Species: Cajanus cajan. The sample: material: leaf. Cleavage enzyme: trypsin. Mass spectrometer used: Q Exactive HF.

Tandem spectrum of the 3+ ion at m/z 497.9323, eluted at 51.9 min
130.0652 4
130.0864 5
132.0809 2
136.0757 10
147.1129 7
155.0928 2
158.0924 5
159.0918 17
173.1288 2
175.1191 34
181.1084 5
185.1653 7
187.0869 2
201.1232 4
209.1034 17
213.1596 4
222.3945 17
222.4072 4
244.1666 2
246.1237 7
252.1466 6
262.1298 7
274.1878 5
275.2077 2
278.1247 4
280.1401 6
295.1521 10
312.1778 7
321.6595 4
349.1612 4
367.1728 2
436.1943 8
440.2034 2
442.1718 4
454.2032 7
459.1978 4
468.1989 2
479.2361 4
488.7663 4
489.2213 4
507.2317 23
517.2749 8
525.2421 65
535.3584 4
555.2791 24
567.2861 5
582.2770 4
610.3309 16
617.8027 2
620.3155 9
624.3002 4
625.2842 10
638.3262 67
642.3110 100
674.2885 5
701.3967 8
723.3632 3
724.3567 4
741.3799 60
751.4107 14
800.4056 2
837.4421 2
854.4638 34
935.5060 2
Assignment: HAASSAILVSGWHR [0.99]
Modified residues: none
Mass error: +0.6 ppm
Matched intensity: 81%
Bonds covered: 11 of 13
From protein: Alliin lyase (KK1_002584, A0A151SND2)
Precursor neutral mass: 1490.775 Da
Order not shown by the fragments: H1-A2, G11-W12
Annotation: y_1 = 175.1191, y_2 = 312.1778, y_4 = 555.2791, y_5 = 642.3110, y_5++ = 321.6595, y_6 = 741.3799, y_7 = 854.4638, b_2 = 209.1034, b_3 = 280.1401, b_4 = 367.1728, b_5 = 454.2032, b_6 = 525.2421, b_7 = 638.3262, b_8 = 751.4107, y_1-NH3 = 158.0924, y_2-NH3 = 295.1521, y_5-H2O = 624.3002, y_5-NH3 = 625.2842, y_6-H2O = 723.3632, y_6-NH3 = 724.3567, y_7-NH3 = 837.4421, b_3-H2O = 262.1298, b_4-H2O = 349.1612, b_5-H2O = 436.1943, b_6-H2O = 507.2317, b_7-H2O = 620.3155, b_11-H2O++ = 488.7663, a_2 = 181.1084, a_3 = 252.1466, a_7 = 610.3309, internal-LV-CO = 185.1653, internal-LV = 213.1596, internal-SGWH = 468.1989, imm(W) = 159.0918